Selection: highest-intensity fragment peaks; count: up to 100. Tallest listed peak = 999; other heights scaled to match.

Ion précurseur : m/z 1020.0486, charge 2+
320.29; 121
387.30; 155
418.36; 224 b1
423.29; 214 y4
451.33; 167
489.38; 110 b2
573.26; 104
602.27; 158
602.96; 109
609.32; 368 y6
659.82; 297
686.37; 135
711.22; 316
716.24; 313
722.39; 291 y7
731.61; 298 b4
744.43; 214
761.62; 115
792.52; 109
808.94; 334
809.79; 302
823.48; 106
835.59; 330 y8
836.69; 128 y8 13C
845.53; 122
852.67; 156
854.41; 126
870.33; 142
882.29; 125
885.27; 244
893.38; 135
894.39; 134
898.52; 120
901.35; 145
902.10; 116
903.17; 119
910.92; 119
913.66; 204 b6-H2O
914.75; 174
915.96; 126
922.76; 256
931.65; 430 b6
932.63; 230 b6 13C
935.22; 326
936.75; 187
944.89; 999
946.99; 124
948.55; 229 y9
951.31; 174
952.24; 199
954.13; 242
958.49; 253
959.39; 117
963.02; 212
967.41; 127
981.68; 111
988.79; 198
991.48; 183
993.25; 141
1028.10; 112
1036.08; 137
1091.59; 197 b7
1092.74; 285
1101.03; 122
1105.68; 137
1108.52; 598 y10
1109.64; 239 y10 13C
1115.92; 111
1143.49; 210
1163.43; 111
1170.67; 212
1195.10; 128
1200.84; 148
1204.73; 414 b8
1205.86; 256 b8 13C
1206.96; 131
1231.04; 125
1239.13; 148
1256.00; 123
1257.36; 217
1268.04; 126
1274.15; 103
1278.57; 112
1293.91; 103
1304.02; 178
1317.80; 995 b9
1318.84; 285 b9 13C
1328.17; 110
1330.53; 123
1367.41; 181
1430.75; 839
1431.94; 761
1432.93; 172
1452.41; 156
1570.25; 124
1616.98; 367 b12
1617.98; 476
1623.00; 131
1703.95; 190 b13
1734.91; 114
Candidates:
1) [iTRAQ8plex]-LALESIC[Carbamidomethyl]LLLGESTTD - almost certain, 99%
Mods: an iTRAQ 8-plex tag on the N-terminus and carbamidomethylation on C7 | Elemental formula: C81[13C]7H151N20[15N]O31S | Theoretical neutral mass: 2038.0811 Da | Error: +0.8 ppm | Backbone bonds with an ion: 10 of 15 | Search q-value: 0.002 | Precursor neutral mass: 2038.083 Da | Cleavage: one end was not made by the enzyme | Stretches of unproven order: L3-E4, S5-I6, G11-E12, T14-D16

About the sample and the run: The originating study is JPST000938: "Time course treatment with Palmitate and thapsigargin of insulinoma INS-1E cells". The biological material was derived from Rattus rattus. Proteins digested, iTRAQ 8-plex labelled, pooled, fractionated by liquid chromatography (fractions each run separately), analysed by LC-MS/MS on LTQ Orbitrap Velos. Sample conditions: material: INS-1E insulinoma cells; strain: INS-1E. The proteins had been digested by trypsin. Note that the data were acquired on LTQ Orbitrap Velos with CID fragmentation. MS2 resolution: low (0.5 m/z tolerance).